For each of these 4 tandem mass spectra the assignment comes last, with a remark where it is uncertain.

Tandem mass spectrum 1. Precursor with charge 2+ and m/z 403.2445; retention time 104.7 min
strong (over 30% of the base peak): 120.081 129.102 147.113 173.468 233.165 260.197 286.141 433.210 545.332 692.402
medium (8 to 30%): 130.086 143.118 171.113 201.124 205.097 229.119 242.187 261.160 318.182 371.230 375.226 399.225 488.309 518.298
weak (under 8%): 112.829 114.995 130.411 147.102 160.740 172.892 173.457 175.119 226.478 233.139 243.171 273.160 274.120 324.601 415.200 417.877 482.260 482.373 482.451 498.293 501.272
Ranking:
1. IFGLDIK	0.50
2. IFGLDLK	0.50
These differ only by I and L, which have the same mass.
Precursor neutral mass: 804.474 Da
Matched peaks, taking the likeliest candidate:
147.113 → y1
260.197 → y2
375.226 → y3
488.309 → y4
545.332 → y5
692.402 → y6
261.160 → b2
318.182 → b3
129.102 → y1-H2O
130.086 → y1-NH3
242.187 → y2-H2O
243.171 → y2-NH3
233.165 → a2
143.118 → int GL-CO
171.113 → int GL
201.124 → int LD-CO
205.097 → int FG
229.119 → int LD
286.141 → int GLD
399.225 → int GLDI
433.210 → int FGLD
120.081 → Imm-F

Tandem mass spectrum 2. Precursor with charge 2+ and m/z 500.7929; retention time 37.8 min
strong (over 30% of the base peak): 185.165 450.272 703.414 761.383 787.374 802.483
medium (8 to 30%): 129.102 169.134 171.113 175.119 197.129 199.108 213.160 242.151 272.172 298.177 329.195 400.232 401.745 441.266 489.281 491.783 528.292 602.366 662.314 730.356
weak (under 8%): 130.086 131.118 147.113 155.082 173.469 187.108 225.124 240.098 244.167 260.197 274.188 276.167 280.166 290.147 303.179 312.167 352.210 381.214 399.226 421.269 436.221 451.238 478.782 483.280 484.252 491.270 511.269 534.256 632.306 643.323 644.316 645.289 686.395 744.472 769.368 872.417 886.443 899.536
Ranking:
1. TPVTLK[Carboxymethyl]QR	0.75
2. other	0.25
Precursor neutral mass: 999.571 Da
Matched peaks:
175.119 → y1
303.179 → y2
489.281 → y3
602.366 → y4
703.414 → y5
352.210 → y5²⁺
802.483 → y6
401.745 → y6²⁺
899.536 → y7
450.272 → y7²⁺
199.108 → b2
298.177 → b3
399.226 → b4
441.266 → y7-H2O²⁺
280.166 → b3-H2O
381.214 → b4-H2O
171.113 → a2
169.134 → int PV-CO
197.129 → int PV

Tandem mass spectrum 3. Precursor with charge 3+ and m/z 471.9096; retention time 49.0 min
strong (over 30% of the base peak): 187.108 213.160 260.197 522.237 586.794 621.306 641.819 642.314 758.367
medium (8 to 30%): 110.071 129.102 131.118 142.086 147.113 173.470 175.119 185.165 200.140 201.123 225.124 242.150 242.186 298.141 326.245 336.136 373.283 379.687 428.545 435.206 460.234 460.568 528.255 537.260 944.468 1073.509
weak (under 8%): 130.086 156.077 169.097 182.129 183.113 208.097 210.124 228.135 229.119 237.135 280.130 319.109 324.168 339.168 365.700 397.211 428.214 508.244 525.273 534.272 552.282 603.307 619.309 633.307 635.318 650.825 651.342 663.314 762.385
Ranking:
1. IQVEK[Carboxymethyl]HVSVC[Carboxymethyl]R	0.75
2. other	0.25
Precursor neutral mass: 1412.707 Da
Matched peaks:
175.119 → y1
336.136 → y2
435.206 → y3
522.237 → y4
621.306 → y5
758.367 → y6
379.687 → y6²⁺
944.468 → y7
1073.509 → y8
537.260 → y8²⁺
586.794 → y9²⁺
650.825 → y10²⁺
242.150 → b2
319.109 → y2-NH3
528.255 → y8-H2O²⁺
641.819 → y10-H2O²⁺
642.314 → y10-NH3²⁺
225.124 → b2-NH3
169.097 → int VS-H2O
187.108 → int VS
200.140 → int QV-CO
201.123 → int VE-CO
228.135 → int QV
229.119 → int VE
237.135 → int HV
324.168 → int K[Carboxymethyl]H
552.282 → int VEK[Carboxymethyl]H
110.071 → Imm-H

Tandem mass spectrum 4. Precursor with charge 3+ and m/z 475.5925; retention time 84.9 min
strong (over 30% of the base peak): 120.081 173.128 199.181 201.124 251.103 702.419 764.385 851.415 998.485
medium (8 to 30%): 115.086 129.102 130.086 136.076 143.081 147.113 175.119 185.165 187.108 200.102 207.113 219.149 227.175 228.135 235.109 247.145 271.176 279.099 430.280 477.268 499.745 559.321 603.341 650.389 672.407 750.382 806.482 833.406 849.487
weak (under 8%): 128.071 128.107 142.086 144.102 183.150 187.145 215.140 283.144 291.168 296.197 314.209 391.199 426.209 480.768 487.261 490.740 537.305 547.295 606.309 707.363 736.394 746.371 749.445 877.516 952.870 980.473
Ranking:
1. IISIFSGTEK[Carboxymethyl]GSK	0.75
2. other	0.25
Precursor neutral mass: 1423.756 Da
Matched peaks:
147.113 → y1
291.168 → y3
477.268 → y4
606.309 → y5
707.363 → y6
764.385 → y7
851.415 → y8
426.209 → y8²⁺
998.485 → y9
499.745 → y9²⁺
227.175 → b2
314.209 → b3
129.102 → y1-H2O
130.086 → y1-NH3
746.371 → y7-H2O
833.406 → y8-H2O
980.473 → y9-H2O
490.740 → y9-H2O²⁺
296.197 → b3-H2O
199.181 → a2
120.081 → Imm-F

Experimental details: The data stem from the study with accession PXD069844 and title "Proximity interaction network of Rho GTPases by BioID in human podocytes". The sample is from Homo sapiens. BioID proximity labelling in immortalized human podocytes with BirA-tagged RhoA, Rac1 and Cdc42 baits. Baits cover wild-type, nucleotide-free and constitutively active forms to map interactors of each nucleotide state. Sample details: material: immortalized podocytes, streptavidin pulldown; treatment: BioID bait Rac1; genotype: nucleotide-free mutant. The proteins underwent trypsin digestion. MS/MS acquired on Orbitrap Fusion.